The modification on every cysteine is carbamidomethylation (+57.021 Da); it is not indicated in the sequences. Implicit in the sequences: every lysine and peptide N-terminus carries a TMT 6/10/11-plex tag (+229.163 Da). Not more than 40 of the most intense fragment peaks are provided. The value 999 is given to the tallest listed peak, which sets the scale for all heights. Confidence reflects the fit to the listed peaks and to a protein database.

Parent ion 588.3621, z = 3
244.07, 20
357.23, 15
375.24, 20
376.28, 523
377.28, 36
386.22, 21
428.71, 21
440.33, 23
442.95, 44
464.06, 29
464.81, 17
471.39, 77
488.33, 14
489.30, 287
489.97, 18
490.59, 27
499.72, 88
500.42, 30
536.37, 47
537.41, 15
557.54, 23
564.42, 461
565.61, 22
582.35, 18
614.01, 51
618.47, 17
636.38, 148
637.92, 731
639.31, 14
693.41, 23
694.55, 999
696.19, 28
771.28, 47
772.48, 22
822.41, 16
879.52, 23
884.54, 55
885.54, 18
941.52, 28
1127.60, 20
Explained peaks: 376.28 y1 | 489.30 y2 | 636.38 y3 | 822.41 y5 | 879.52 y6 | 440.33 y6^2 | 386.22 b5^2 | 884.54 b6 | 442.95 b6^2 | 941.52 b7 | 499.72 b8^2 | 1127.60 b9 | 564.42 b9^2 | 637.92 b10^2 | 694.55 b11^2 | 377.28 y1 isotope | 885.54 b6 isotope
Sequences that fit:
  TLVEVLGGEFLK (very strong)
Molecular formula: C77[13C]8H141N15[15N]2O22; Mass error: -0.1 ppm; Intensity explained: 85%; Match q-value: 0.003; From protein: Importin subunit beta-1 (KPNB1, Q14974); Position in protein: 634-645; Observed mass: 1762.064 Da

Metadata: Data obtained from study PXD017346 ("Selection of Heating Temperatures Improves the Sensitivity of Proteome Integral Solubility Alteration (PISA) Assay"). The biological material was derived from Homo sapiens. Digestion protease: trypsin. Measured on Orbitrap Fusion (CID). Fragments were measured at unit resolution, so match them within 0.5 m/z.